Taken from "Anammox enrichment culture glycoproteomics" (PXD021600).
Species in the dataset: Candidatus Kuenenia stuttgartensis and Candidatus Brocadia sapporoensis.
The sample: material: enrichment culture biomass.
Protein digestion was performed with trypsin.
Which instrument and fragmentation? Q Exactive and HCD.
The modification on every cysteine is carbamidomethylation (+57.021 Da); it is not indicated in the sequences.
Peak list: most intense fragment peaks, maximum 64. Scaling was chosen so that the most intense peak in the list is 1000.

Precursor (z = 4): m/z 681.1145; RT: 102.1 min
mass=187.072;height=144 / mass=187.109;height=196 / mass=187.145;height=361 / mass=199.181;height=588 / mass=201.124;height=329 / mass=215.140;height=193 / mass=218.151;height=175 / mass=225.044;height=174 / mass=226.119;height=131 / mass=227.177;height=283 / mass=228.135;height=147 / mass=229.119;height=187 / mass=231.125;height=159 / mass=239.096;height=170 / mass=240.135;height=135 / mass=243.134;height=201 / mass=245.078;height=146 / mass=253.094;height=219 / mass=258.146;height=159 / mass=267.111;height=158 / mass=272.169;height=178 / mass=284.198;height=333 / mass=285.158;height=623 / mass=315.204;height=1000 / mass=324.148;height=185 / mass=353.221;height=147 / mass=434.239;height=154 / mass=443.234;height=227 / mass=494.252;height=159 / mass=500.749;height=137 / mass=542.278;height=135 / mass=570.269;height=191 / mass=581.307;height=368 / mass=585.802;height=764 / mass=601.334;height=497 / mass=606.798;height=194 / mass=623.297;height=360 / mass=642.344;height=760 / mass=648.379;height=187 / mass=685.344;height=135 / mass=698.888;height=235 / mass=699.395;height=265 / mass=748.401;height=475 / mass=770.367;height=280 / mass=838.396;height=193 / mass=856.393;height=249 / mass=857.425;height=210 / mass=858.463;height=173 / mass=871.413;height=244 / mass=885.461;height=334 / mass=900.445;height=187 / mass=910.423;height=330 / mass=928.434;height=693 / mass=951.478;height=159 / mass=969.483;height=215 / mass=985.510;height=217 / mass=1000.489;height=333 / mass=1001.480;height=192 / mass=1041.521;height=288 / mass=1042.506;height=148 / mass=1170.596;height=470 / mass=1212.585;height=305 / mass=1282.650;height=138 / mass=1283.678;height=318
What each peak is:
- y2, 218.151
- y3, 315.204
- y7, 601.334
- y8, 748.401
- y9, 885.461
- y9++, 443.234
- y10, 1000.489
- y10++, 500.749
- y12, 1170.596
- y12++, 585.802
- y13, 1283.678
- y13++, 642.344
- y14++, 698.888
- b4, 494.252
- b5, 623.297
- b6, 770.367
- b7, 871.413
- b8, 928.434
- b9, 1041.521
- b11, 1212.585
- b11++, 606.798
- y2-NH3, 201.124
- y5-H2O++, 228.135
- b8-H2O, 910.423
- a8, 900.445
- int. LI-CO, 199.181
- int. LI, 227.177
- int. ID, 229.119
- int. APA, 240.135
- int. DH, 253.094
- int. HE, 267.111
- int. GLI, 284.198
- int. GIN, 285.158
- int. WH, 324.148
- y14++ iso1, 699.395
Candidate peptides:
- GIWHEFTGINGLIIGIDHFGASAPAK	99%
Modified residues: none
Elemental formula: C127H189N33O34
Error: +7.9 ppm
Matched intensity: 69%
Source protein: Transketolase (tkt, Q1Q088)
Taxon: Kuenenia stuttgartiensis
Precursor neutral mass: 2720.429 Da